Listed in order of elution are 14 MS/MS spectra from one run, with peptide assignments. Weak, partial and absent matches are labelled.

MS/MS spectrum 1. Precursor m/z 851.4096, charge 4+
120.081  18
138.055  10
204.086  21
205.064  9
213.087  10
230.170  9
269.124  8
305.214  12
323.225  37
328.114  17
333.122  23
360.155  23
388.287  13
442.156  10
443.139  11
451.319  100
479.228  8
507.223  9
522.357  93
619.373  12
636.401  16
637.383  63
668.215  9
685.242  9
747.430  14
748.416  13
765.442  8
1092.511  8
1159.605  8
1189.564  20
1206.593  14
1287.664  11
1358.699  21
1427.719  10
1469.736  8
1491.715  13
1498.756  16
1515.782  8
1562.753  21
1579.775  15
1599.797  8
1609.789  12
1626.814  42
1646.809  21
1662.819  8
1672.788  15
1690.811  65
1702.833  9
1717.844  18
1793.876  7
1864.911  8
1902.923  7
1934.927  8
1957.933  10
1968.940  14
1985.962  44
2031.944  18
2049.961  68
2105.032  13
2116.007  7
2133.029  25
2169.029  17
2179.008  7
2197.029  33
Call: (tmtpro)-M(ox)GQAGSTISNSHAQPFDFPDDNQN(deam)AK(tmtpro)
Certainty: 80%
Not ruled out: (tmtpro)-M(ox)GQAGSTISNSHAQPFDFPDDNQ(deam)NAK(tmtpro), 5%
Annotated peaks (first sequence): 451.319 is y1 | 522.357 is y2 | 2049.961 is b17 | 1690.811 is b14 | 637.383 is y3 | 1985.962 is b17-CH4SO | 1626.814 is b14-CH4SO | 2197.029 is b18 | 2133.029 is b18-CH4SO | 360.155 is int. PFD | 1562.753 is b13 | 1189.564 is y8-NH3 | 120.081 is immonium F | 2031.944 is b17-H2O | 2169.029 is a18 | 328.114 is int. PDD | 1498.756 is b13-CH4SO | 1672.788 is b14-H2O | 1206.593 is y8 | 747.430 is y4-H2O | 1491.715 is b12 | 748.416 is y4-NH3 | 619.373 is y3-H2O | 305.214 is intact tag | 1427.719 is b12-CH4SO | 442.156 is int. PDDN | 213.087 is int. PD | 685.242 is int. PDDNQN(deam) | 507.223 is int. PFDF | 1934.927 is b16 | 1092.511 is y7-NH3 | 765.442 is y4 | 1662.819 is a14 | 2179.008 is b18-H2O

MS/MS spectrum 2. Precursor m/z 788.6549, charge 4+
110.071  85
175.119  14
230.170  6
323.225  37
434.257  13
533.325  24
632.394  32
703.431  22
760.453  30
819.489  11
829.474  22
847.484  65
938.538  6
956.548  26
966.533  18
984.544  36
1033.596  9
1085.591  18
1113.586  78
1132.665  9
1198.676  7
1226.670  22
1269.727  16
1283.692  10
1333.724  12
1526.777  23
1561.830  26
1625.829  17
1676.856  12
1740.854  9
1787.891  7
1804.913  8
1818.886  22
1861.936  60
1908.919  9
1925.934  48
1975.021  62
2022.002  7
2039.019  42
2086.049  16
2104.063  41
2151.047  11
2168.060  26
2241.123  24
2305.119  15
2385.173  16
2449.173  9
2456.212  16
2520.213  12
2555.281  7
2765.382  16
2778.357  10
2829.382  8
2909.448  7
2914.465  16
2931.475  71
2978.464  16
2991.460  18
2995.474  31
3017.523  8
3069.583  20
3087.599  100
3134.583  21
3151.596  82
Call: (tmtpro)-EVVAGSHELGQDYEHVTM(ox)LQERFR with an M+1 precursor
Certainty: 85%
Annotated peaks: 110.071 is immonium H | 1113.586 is b8 | 847.484 is b6 | 984.544 is b7 | 632.394 is b3 | 760.453 is b5 | 956.548 is a7 | 533.325 is b2 | 1526.777 is b12 | 1226.670 is b9 | 829.474 is b6-H2O | 1818.886 is b14 | 703.431 is b4 | 966.533 is b7-H2O | 1085.591 is a8 | 2765.382 is b22-CH4SO | 175.119 is y1 | 434.257 is b1 | 819.489 is a6 | 1283.692 is b10 | 2829.382 is b22 | 1198.676 is a9

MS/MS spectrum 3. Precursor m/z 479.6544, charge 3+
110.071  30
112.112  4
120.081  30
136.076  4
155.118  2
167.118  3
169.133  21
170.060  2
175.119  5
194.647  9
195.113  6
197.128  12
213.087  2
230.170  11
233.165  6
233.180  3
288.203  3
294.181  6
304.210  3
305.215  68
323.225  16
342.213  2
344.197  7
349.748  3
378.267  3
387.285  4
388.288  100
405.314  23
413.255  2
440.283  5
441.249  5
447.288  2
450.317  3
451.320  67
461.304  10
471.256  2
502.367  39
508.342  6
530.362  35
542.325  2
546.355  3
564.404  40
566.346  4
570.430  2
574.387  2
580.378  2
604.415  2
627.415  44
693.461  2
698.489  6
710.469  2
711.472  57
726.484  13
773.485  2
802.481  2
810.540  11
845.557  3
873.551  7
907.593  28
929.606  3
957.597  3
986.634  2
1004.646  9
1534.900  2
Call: K(tmtpro)PPVFLK(tmtpro)
Certainty: 95%
Precursor error: +0.1 ppm
Annotated peaks: 305.215 is intact tag | 451.320 is y1 | 711.472 is y3 | 627.415 is b3 | 564.404 is y2 | 502.367 is a2 | 530.362 is b2 | 120.081 is immonium F | 907.593 is y5 | 405.314 is a1 | 169.133 is int. PV-CO | 726.484 is b4 | 197.128 is int. PV | 810.540 is y4 | 1004.646 is y6 | 344.197 is int. PVF | 873.551 is b5 | 195.113 is int. PP | 294.181 is int. PPV | 698.489 is a4 | 441.249 is int. PPVF | 167.118 is int. PP-CO | 845.557 is a5 | 693.461 is y3-H2O | 986.634 is b6

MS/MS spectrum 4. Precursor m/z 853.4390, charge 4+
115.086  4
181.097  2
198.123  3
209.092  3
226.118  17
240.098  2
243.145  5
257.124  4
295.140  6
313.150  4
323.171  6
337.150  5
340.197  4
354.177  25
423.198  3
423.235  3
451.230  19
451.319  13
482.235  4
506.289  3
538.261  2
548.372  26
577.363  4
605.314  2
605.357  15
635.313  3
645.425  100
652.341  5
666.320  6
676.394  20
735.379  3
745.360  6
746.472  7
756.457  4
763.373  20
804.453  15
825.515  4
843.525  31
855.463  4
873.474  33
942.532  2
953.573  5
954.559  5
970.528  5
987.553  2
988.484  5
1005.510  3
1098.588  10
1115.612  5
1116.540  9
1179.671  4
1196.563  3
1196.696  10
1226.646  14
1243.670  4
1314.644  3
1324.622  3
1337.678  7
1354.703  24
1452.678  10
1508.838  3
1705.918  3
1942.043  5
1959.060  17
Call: (tmtpro)-GSGVAQS(ph)PQQQPPQQPSQPQQPTPPK(tmtpro)
Certainty: 98%
Precursor error: -0.2 ppm
Annotated peaks: 645.425 is y3 | 873.474 is b7-H3PO4 | 843.525 is y5 | 548.372 is y2 | 354.177 is int. PQQ | 1354.703 is b11-H3PO4 | 676.394 is b5 | 451.230 is int. QQPP | 226.118 is int. PQ | 1959.060 is y15 | 605.357 is b4 | 804.453 is b6 | 1226.646 is b10-H3PO4 | 451.319 is y1 | 1098.588 is b9-H3PO4 | 1452.678 is b11 | 1196.696 is y8 | 746.472 is y4 | 295.140 is int. QPS-H2O | 666.320 is int. PQQPSQ | 323.171 is int. QPP | 953.573 is y6-H2O | 954.559 is y6-NH3 | 1942.043 is y15-NH3 | 970.528 is b8-H3PO4 | 257.124 is int. QQ | 313.150 is int. QPS | 482.235 is int. PQQQ | 1179.671 is y8-NH3 | 577.363 is a4 | 825.515 is y5-H2O | 506.289 is b3 | 1196.563 is b9 | 1508.838 is y11 | 635.313 is int. PPQQPS | 1324.622 is b10 | 198.123 is int. PQ-CO | 538.261 is int. PQQPS

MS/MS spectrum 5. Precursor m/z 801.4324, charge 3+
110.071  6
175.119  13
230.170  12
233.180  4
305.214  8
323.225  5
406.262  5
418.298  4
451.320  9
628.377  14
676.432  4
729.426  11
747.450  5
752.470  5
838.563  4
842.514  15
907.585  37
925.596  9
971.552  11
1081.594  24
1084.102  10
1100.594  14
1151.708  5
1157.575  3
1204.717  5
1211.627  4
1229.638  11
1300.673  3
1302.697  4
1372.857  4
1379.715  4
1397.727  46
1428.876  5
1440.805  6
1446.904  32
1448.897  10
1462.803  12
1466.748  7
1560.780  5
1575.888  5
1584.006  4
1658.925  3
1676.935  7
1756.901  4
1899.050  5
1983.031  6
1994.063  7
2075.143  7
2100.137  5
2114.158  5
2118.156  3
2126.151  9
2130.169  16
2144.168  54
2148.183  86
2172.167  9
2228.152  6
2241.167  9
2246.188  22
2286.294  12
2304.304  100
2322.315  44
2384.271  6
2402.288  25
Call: (tmtpro)-TK(tmtpro)S(ph)PAEEEITPSAVVR
Certainty: 99%
Precursor error: +0.1 ppm
Annotated peaks: 1397.727 is y13 | 907.585 is b3-H3PO4 | 2402.288 is prec | 842.514 is y8 | 1100.594 is y10 | 628.377 is y6 | 175.119 is y1 | 1462.803 is b8-H3PO4 | 729.426 is y7 | 971.552 is y9 | 1229.638 is y11 | 305.214 is intact tag | 1676.935 is b10-H3PO4 | 1466.748 is y14-H3PO4 | 2228.152 is b15 | 1560.780 is b8 | 406.262 is b1 | 1575.888 is b9-H3PO4 | 1899.050 is y15-H3PO4 | 1204.717 is b6-H3PO4 | 1211.627 is y11-H2O | 1379.715 is y13-H2O | 838.563 is b2 | 1756.901 is b10-H2O | 1302.697 is b6 | 1300.673 is y12

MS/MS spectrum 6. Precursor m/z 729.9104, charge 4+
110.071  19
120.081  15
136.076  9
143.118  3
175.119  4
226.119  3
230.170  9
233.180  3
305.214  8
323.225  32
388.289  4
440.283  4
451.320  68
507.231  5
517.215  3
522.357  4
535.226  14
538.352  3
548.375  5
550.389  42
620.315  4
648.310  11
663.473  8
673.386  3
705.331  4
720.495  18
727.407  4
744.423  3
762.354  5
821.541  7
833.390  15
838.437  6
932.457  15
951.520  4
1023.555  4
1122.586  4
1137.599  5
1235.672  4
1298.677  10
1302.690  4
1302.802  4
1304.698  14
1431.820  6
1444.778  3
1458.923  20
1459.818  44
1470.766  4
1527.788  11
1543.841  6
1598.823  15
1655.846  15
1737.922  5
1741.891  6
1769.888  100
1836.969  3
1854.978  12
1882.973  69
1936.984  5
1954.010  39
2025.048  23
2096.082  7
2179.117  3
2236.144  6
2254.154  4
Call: (tmtpro)-EQAS(-h2o)HLGGAVFSGAGNIAAATGLVK(tmtpro)
Certainty: 40%
Not ruled out: (tmtpro)-E(-h2o)QASHLGGAVFSGAGNIAAATGLVK(tmtpro), 25%; (tmtpro)-EQASHLGGAVFS(-h2o)GAGNIAAATGLVK(tmtpro), 20%
Annotated peaks (first sequence): 1769.888 is b16 | 1882.973 is b17 | 451.320 is y1 | 550.389 is y2 | 1954.010 is b18 | 2025.048 is b19 | 110.071 is immonium H | 720.495 is y4 | 1655.846 is b15 | 120.081 is immonium F | 1598.823 is b14 | 1854.978 is a17 | 1527.788 is b13 | 663.473 is y3 | 305.214 is intact tag | 2096.082 is b20 | 821.541 is y5 | 1741.891 is a16 | 2236.144 is b22-H2O | 1936.984 is b18-NH3 | 1137.599 is b9 | 1470.766 is b12 | 2254.154 is b22 | 2179.117 is b21-H2O

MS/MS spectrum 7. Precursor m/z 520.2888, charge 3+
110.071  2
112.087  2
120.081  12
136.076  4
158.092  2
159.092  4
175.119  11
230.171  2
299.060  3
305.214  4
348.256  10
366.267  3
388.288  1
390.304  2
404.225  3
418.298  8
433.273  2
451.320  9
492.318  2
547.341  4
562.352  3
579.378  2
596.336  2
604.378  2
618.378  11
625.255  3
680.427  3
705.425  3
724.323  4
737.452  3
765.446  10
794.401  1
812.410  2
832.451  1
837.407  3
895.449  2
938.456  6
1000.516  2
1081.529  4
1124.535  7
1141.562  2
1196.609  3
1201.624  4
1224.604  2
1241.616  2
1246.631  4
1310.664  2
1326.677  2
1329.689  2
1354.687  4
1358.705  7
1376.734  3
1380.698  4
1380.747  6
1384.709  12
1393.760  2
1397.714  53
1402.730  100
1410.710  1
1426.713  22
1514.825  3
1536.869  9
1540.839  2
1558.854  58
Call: (tmtpro)-LWTLVSEQTR + a sodium ion in place of a proton (+21.982 Da) (site open)
Certainty: 40%
Annotated peaks: 1558.854 is prec | 175.119 is y1 | 418.298 is b1 | 1124.535 is y9-NH3 | 938.456 is y8-NH3 | 159.092 is immonium W | 724.323 is y6-NH3 | 305.214 is intact tag | 404.225 is y3 | 837.407 is y7-NH3 | 625.255 is y5-NH3 | 705.425 is b3 | 112.087 is immonium R-NH3 | 604.378 is b2 | 1141.562 is y9 | 390.304 is a1 | 158.092 is y1-NH3

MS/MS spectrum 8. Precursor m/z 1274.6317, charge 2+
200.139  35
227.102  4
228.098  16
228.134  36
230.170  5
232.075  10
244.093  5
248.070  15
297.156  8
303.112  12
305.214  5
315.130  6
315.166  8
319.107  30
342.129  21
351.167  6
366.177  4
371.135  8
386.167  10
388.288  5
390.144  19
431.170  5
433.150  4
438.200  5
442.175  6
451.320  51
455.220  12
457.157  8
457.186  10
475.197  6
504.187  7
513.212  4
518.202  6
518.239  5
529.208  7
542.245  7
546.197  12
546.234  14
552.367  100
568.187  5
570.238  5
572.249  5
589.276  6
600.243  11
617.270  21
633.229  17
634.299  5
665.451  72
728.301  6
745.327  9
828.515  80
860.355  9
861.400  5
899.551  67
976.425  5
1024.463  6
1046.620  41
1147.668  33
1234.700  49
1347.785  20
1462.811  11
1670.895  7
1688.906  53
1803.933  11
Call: NISC(cam)AAQDPEDLSTFAYITK(tmtpro)
Certainty: 99%
Precursor error: +0.0 ppm
Annotated peaks: 552.367 is y2 | 828.515 is y4 | 665.451 is y3 | 899.551 is y5 | 1688.906 is y12 | 451.320 is y1 | 1234.700 is y8 | 1046.620 is y6 | 228.134 is b2 | 200.139 is a2 | 1147.668 is y7 | 319.107 is int. SC(cam)A | 617.270 is b6 | 342.129 is int. DPE | 1347.785 is y9 | 390.144 is int. SC(cam)AA | 248.070 is int. SC(cam) | 546.234 is b5 | 303.112 is int. C(cam)AA | 1462.811 is y10 | 1803.933 is y13 | 600.243 is b6-NH3 | 386.167 is int. AAQD | 232.075 is int. C(cam)A | 457.186 is b4-H2O | 745.327 is b7 | 860.355 is b8 | 297.156 is b3-H2O | 315.166 is b3 | 457.157 is int. DPED | 529.208 is b5-NH3 | 1670.895 is y12-H2O | 542.245 is int. PEDLS | 315.130 is int. AQD | 475.197 is b4 | 728.301 is b7-NH3 | 589.276 is a6 | 244.093 is int. QD | 518.239 is a5 | 305.214 is intact tag | 431.170 is int. C(cam)AAQ | 227.102 is int. PE

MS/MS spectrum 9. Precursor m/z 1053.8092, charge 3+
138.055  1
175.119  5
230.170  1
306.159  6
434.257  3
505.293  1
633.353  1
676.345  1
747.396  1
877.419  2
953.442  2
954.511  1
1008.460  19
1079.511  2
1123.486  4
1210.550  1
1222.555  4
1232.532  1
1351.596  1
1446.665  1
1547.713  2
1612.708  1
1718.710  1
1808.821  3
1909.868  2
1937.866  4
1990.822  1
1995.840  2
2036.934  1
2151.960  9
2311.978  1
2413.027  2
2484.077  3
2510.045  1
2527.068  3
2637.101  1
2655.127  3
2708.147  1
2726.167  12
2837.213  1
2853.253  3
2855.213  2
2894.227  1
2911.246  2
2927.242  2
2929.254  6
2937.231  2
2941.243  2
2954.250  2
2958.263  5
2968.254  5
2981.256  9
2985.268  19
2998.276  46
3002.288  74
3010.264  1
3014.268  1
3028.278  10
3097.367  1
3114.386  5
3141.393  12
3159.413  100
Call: unassigned

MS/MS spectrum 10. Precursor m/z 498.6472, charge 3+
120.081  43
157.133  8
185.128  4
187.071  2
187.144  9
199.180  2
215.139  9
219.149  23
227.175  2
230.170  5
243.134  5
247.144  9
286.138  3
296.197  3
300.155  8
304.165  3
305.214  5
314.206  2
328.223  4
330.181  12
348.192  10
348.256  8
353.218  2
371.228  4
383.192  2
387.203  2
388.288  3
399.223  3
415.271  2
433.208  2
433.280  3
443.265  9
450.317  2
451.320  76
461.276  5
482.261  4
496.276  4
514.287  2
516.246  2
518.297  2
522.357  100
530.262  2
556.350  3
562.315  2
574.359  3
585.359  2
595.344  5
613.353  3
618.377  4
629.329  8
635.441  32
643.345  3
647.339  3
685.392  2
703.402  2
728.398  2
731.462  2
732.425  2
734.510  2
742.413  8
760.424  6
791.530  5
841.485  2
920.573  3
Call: FVTILEGVLAK(tmtpro)
Certainty: 99%
Precursor error: +0.5 ppm
Annotated peaks: 522.357 is y2 | 451.320 is y1 | 120.081 is immonium F | 635.441 is y3 | 219.149 is a2 | 330.181 is b3-H2O | 348.192 is b3 | 215.139 is int. TI | 443.265 is b4-H2O | 247.144 is b2 | 187.144 is int. TI-CO | 742.413 is b7-H2O | 300.155 is int. LEG | 157.133 is int. LA-CO | 760.424 is b7 | 243.134 is int. LE | 461.276 is b4 | 791.530 is y5 | 305.214 is intact tag | 185.128 is int. LA | 328.223 is int. TIL | 399.223 is int. LEGV | 286.138 is int. EGV | 433.280 is a4 | 574.359 is b5 | 296.197 is int. VTI-H2O | 556.350 is b5-H2O | 920.573 is y6 | 227.175 is int. IL | 703.402 is b6 | 841.485 is b8-H2O | 187.071 is int. EG | 685.392 is b6-H2O | 199.180 is int. IL-CO | 734.510 is y4 | 732.425 is a7 | 314.206 is int. VTI

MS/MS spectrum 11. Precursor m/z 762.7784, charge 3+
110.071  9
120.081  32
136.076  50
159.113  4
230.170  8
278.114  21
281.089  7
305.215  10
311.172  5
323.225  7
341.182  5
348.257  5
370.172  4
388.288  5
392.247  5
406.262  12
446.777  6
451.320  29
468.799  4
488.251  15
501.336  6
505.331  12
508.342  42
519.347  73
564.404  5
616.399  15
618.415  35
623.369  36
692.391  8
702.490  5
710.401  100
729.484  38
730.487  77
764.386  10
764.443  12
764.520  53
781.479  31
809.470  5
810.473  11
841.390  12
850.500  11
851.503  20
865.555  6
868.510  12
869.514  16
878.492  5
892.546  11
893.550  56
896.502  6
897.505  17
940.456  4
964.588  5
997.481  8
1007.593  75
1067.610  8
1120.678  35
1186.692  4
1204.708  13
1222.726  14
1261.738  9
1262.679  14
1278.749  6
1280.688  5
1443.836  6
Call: (tmtpro)-TIPLYNLTGLSVSN(deam)GK(tmtpro)
Certainty: 99%
Precursor error: +0.3 ppm
Annotated peaks: 710.401 is y4 | 519.347 is b2 | 136.076 is immonium Y | 508.342 is y2 | 729.484 is b4 | 623.369 is y3 | 451.320 is y1 | 488.251 is int. PLYN | 616.399 is b3 | 406.262 is b1 | 892.546 is b5 | 305.215 is intact tag | 692.391 is y4-H2O | 896.502 is y6 | 501.336 is b2-H2O | 809.470 is y5 | 878.492 is y6-H2O

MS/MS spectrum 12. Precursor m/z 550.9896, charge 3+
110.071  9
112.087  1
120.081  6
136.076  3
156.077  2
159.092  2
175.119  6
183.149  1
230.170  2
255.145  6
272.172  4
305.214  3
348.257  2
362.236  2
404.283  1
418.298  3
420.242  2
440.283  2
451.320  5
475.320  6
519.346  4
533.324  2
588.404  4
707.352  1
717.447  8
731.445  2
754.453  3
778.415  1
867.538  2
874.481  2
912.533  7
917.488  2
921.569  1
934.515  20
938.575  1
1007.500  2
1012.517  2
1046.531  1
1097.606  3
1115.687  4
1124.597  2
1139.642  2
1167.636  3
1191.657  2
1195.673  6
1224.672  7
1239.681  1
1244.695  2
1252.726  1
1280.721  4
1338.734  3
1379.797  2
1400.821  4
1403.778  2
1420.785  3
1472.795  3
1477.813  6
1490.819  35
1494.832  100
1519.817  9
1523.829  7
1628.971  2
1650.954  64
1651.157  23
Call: (tmtpro)-GLIEPISMIVPR + a sodium ion in place of a proton (+21.982 Da) (site open)
Certainty: 40%
Annotated peaks: 1650.954 is prec | 912.533 is y8 | 475.320 is b2 | 175.119 is y1 | 255.145 is y2-NH3 | 272.172 is y2 | 588.404 is b3 | 1280.721 is b9 | 1167.636 is b8 | 305.214 is intact tag | 1139.642 is a8 | 1379.797 is b10 | 362.236 is b1 | 1046.531 is y9-NH3 | 1252.726 is a9 | 112.087 is immonium R-NH3

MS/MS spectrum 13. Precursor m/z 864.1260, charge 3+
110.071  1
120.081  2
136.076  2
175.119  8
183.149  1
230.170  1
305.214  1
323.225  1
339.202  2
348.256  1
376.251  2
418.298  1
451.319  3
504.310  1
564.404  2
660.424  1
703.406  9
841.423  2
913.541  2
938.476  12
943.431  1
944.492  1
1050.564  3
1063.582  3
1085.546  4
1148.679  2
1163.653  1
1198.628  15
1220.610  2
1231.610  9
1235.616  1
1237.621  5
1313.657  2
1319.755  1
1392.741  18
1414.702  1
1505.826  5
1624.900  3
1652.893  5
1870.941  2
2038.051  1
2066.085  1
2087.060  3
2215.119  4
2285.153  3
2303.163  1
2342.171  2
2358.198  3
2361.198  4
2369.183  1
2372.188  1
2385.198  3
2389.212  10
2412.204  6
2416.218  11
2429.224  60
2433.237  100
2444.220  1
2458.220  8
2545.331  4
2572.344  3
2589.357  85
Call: unknown

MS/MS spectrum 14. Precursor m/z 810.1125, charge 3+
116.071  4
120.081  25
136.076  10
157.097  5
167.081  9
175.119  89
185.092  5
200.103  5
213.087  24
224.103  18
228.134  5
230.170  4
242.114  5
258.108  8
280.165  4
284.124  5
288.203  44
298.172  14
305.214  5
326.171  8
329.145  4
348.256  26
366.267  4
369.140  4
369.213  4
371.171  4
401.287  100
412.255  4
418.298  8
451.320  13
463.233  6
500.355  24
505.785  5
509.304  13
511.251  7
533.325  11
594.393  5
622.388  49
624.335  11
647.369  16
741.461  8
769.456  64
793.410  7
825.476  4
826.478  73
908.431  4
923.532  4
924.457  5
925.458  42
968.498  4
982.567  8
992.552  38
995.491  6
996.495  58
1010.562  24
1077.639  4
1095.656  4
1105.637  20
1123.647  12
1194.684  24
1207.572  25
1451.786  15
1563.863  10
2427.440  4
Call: (tmtpro)-GFLFGPSLAQELGVGC(triox)VLIR
Certainty: 85%
Precursor error: +0.0 ppm
Annotated peaks: 401.287 is y3 | 175.119 is y1 | 826.478 is b5 | 769.456 is b4 | 622.388 is b3 | 288.203 is y2 | 992.552 is b7-H2O | 120.081 is immonium F | 500.355 is y4 | 1194.684 is b9 | 1010.562 is b7 | 1105.637 is b8-H2O | 224.103 is int. GPS-H2O | 1451.786 is b11 | 509.304 is b2 | 1123.647 is b8 | 167.081 is int. PS-H2O | 258.108 is int. QE | 741.461 is a4 | 982.567 is a7 | 793.410 is y15-NH3^2 | 185.092 is int. PS | 594.393 is a3 | 242.114 is int. GPS | 157.097 is int. GV | 200.103 is int. AQ | 305.214 is intact tag | 923.532 is b6 | 329.145 is int. AQE | 369.213 is int. PSLA | 1095.656 is a8

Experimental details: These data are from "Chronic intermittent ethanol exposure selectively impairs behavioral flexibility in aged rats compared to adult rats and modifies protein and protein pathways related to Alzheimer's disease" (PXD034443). The sample was prepared from Rattus norvegicus. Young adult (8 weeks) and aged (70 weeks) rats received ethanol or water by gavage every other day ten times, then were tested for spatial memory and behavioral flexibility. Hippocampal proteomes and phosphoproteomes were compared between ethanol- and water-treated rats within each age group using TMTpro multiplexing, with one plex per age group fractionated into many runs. Recorded for this sample: material: hippocampus; time: young adult (8 weeks old at start); tmt mix: ethanol gavage and water gavage rats; fraction: 17. The digestion used trypsin. Acquisition was done on Q Exactive HF.